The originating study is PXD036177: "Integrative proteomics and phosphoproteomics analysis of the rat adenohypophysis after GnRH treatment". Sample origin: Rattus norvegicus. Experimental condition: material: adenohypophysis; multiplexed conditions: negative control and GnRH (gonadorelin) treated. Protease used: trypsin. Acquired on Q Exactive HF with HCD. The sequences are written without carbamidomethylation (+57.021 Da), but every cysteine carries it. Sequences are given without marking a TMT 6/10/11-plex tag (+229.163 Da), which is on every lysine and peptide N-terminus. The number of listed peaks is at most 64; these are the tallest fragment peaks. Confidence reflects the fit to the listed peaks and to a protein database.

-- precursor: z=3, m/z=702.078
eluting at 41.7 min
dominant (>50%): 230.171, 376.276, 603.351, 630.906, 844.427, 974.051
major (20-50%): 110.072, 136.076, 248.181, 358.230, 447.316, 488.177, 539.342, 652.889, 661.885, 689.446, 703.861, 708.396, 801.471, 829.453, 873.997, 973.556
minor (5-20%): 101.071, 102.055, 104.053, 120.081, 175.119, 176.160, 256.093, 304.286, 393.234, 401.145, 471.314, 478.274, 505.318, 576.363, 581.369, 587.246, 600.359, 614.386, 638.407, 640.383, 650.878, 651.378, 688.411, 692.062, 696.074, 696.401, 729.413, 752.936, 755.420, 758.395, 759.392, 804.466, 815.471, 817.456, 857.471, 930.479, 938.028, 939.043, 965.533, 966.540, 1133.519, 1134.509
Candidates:
1. QLEEDVKDLEAK - 99%
Modified residues: only the fixed ones
Elemental formula: C84[13C]12H161N18[15N]3O30
Monoisotopic mass: 2103.2032 Da
Share of listed intensity explained: 46%
Bonds covered: 11 of 11
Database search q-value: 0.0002
Protein match: Phosphatidylinositol-3,5-bisphosphate 3-phosphatase MTMR6 (Mtmr6, A0A0G2JXT6)
Location: 563-574
Measured neutral mass: 2103.212 Da
Stretches of unproven order: none
Identified fragments: 376.276 -> y1, 447.316 -> y2, 576.363 -> y3, 689.446 -> y4, 804.466 -> y5, 581.369 -> y6^2, 630.906 -> y7^2, 688.411 -> y8^2, 752.936 -> y9^2, 817.456 -> y10^2, 873.997 -> y11^2, 358.230 -> b1, 471.314 -> b2, 600.359 -> b3, 844.427 -> b5, 650.878 -> b7^2, 708.396 -> b8^2, 829.453 -> b10^2, 696.074 -> precursor-H2O^3, 696.401 -> precursor-NH3^3, 101.071 -> immonium Q, 102.055 -> immonium E, 230.171 -> cleaved tag